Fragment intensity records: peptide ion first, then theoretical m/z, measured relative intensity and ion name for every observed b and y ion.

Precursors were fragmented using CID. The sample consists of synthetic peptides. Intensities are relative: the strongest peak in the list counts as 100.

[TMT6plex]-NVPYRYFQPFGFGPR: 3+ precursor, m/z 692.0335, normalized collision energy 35
272.17	2	y2
329.19	11	y3
340.68	1	y6^2+
344.21	34	b1
389.21	4	y7^2+
430.25	19	b5^2+
443.28	49	b2
476.26	7	y4
511.78	6	b6^2+
526.77	1	y9^2+
533.28	15	y5
540.33	4	b3
585.32	17	b7^2+
608.30	2	y10^2+
649.35	87	b8^2+
680.35	37	y6
697.87	12	b9^2+
703.40	11	b4
767.88	3	y12^2+
771.41	23	b10^2+
777.40	100	y7
799.92	62	b11^2+
816.41	74	y13^2+
859.50	29	b5
865.94	50	y14^2+
873.45	38	b12^2+
901.96	52	b13^2+
905.46	22	y8
950.49	23	b14^2+
1022.56	1	b6
1052.53	13	y9
1169.63	3	b7
1215.59	16	y10
1297.69	7	b8

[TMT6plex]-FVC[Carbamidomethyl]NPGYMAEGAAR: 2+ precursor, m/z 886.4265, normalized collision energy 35
374.21	23	y4
377.24	39	b1
476.31	28	b2
503.26	3	y5
511.74	1	y10^2+
574.29	7	y6
636.34	28	b3
648.78	4	y12^2+
705.33	19	y7
750.38	76	b4
847.43	6	b5
868.40	17	y8
904.45	17	b6
925.42	12	y9
1022.47	100	y10
1067.52	27	b7
1136.52	34	y11
1198.56	18	b8
1269.60	13	b9
1296.55	57	y12
1395.61	44	y13
1398.64	29	b10
1455.66	4	b11
1526.70	7	b12
1597.73	11	b13

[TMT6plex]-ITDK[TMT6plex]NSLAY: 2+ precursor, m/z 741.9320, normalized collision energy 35
343.25	8	b1
444.30	3	b2
458.80	5	b4^2+
462.77	2	y6^2+
515.82	11	b5^2+
559.33	84	b3
615.88	73	b7^2+
651.40	100	b8^2+
916.59	1	b4
924.54	38	y6
1039.56	4	y7
1140.61	13	y8

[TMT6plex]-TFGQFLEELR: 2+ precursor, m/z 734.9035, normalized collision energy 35
288.20	61	y2
331.22	18	b1
417.25	21	y3
478.29	12	b2
535.31	8	b3
546.29	6	y4
659.37	11	y5
663.37	39	b4
806.44	17	y6
810.43	56	b5
923.52	40	b6
934.50	8	y7
991.52	33	y8
1052.56	59	b7
1138.59	45	y9
1181.60	100	b8
1294.69	22	b9

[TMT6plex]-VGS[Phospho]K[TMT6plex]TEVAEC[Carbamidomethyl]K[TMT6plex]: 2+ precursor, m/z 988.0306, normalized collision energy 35
329.24	2	b1
376.28	26	y1
386.26	6	b2
418.23	1	y5^2+
482.75	3	y6^2+
533.28	2	y7^2+
536.31	24	y2
553.26	1	b3
570.81	6	b6^2+
655.86	2	b8^2+
665.35	13	y3
711.90	9	y8^2+
720.38	2	b9^2+
736.39	27	y4
795.40	8	y9^2+
800.40	100	b10^2+
823.91	8	y10^2+
835.45	29	y5
910.52	36	b4
964.50	19	y6
1011.56	1	b5
1065.54	10	y7
1140.61	8	b6
1239.68	10	b7
1310.71	4	b8
1422.80	21	y8
1439.75	6	b9
1589.80	1	y9
1599.79	7	b10
1646.82	2	y10

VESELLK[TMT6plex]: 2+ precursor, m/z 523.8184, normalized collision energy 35
229.12	12	b2
316.15	5	b3
376.28	100	y1
409.76	10	y5^2+
445.19	11	b4
474.28	5	y6^2+
489.36	75	y2
558.28	33	b5
602.44	24	y3
671.36	49	b6
731.49	14	y4
818.52	29	y5

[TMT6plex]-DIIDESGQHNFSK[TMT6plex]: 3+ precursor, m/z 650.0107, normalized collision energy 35
345.20	15	b1
362.71	2	y4^2+
376.28	39	y1
431.24	47	y5^2+
458.28	11	b2
463.31	74	y2
495.27	2	y6^2+
523.78	11	y7^2+
567.30	58	y8^2+
571.37	12	b3
610.38	91	y3
612.81	80	b9^2+
631.82	40	y9^2+
669.83	77	b10^2+
686.39	75	b4
689.33	6	y10^2+
724.42	100	y4
743.36	51	b11^2+
745.88	8	y11^2+
786.88	20	b12^2+
802.42	21	y12^2+
815.43	55	b5
861.48	19	y5
902.47	10	b6
959.49	12	b7
989.54	4	y6
1087.55	55	b8
1224.61	1	b9

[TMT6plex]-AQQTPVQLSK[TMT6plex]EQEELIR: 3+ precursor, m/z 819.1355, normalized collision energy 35
301.21	17	b1
401.29	27	y3
429.27	24	b2
530.33	39	y4
557.32	37	b3
637.37	12	y8^2+
658.37	63	b4
659.37	24	y5
680.89	22	y9^2+
737.43	27	y10^2+
755.42	5	b5
770.47	39	b10^2+
787.43	63	y6
801.46	17	y11^2+
834.99	51	b11^2+
854.49	20	b6
899.02	5	b12^2+
899.52	68	y13^2+
916.47	15	y7
950.04	29	y14^2+
963.54	78	b13^2+
982.55	20	b7
1014.07	34	y15^2+
1028.06	100	b14^2+
1078.10	32	y16^2+
1084.60	85	b15^2+
1095.64	10	b8
1141.14	71	b16^2+
1182.67	5	b9
1273.73	5	y8
1360.76	15	y9
1473.85	7	y10
1601.91	5	y11
1798.03	7	y13